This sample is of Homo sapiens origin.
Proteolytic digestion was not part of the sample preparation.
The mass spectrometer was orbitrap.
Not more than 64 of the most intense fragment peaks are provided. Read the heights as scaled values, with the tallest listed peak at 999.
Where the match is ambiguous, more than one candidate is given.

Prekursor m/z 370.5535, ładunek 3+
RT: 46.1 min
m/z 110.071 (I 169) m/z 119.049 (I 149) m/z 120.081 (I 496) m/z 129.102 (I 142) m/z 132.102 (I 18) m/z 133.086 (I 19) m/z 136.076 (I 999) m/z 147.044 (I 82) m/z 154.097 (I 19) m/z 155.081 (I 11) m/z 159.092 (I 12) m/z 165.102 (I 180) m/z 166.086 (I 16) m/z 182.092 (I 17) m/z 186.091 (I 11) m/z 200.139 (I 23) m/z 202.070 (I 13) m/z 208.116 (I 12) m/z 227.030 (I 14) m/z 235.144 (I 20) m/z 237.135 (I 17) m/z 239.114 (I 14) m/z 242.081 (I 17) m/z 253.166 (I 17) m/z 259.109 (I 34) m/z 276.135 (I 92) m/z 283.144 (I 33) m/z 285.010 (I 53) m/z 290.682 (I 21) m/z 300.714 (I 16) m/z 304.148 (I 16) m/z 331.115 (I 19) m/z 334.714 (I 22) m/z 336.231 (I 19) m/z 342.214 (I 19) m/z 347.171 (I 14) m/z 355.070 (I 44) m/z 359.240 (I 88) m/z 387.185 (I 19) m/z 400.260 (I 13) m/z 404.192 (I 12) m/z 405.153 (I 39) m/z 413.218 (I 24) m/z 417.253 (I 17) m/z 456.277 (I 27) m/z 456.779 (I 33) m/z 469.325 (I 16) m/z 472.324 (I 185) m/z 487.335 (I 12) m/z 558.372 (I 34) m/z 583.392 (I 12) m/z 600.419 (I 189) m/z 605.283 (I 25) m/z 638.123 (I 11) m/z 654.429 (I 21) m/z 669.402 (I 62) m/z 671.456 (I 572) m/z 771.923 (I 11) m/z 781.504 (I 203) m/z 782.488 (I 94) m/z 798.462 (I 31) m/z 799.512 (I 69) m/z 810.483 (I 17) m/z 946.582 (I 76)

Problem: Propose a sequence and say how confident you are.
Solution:
1) YFQAKIRAL - 0.99

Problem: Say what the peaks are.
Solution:
y1 +L	132.10
y3 +RA	359.24
y4 +I	472.32
y5 +K	600.42
y5^2	300.71
y6 +A	671.46
y6^2	336.23
y7 +Q	799.51
y7^2	400.26
y8 +F	946.58
y3-NH3	342.21
y5-NH3	583.39
y6-NH3	654.43
y7-NH3	782.49
a2	283.14
internal-AK	200.14
internal-FQ	276.14
internal-FQA	347.17
internal-AKIR	469.33
immonium F	120.08
immonium Y	136.08

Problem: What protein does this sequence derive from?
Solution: Sulfhydryl oxidase 1 (QSOX1, O00391), residues 730 to 738.

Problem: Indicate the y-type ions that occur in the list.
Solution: y1, y3, y4, y5, y6, y7 and y8.

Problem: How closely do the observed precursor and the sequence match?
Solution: Since the calculated m/z is 370.5537, the error works out to -0.6 ppm.

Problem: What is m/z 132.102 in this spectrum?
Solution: m/z 132.102 represents y1, namely the last residue (L), charge 1+.